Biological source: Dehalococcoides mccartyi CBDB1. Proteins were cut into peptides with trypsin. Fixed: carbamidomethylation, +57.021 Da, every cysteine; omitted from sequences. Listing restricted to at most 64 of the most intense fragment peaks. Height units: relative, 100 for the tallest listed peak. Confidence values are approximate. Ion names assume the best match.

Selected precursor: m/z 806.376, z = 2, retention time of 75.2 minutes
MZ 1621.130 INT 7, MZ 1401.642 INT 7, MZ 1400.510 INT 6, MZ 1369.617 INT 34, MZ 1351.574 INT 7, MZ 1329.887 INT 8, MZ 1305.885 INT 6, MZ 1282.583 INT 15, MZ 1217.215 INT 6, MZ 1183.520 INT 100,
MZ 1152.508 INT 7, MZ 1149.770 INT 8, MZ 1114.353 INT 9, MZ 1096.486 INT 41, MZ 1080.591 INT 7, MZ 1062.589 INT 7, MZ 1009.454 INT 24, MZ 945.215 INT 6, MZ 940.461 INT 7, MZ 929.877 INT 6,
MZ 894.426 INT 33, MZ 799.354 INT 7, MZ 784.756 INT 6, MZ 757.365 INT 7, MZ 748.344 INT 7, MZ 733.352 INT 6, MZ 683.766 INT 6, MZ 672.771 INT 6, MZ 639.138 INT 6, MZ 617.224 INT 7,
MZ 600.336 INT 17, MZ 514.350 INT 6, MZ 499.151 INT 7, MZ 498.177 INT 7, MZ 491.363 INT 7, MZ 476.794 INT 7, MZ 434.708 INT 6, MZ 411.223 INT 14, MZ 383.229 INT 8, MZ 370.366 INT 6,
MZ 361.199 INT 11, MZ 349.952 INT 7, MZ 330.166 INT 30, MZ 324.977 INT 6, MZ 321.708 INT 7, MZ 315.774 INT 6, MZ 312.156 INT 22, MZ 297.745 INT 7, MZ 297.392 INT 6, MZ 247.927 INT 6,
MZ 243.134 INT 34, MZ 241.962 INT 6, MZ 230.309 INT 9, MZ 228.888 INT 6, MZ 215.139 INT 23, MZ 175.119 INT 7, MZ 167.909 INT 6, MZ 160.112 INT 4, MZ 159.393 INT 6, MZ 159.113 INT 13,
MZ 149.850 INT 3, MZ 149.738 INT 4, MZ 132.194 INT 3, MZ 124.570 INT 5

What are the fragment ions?
y1 +R = 175.12; y2 +W = 361.20; y6 = 894.43; y7 +D = 1009.45; y8 +S = 1096.49; y9 +S = 1183.52; y10 +V = 1282.58; y11 +S = 1369.62; b2 +LE = 243.13; b3 +S = 330.17; b3-H2O = 312.16; b4-H2O = 411.22; a2 = 215.14

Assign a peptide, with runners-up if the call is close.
{"LESVSSDSPYWWR": 0.99}

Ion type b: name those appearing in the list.
b2 and b3.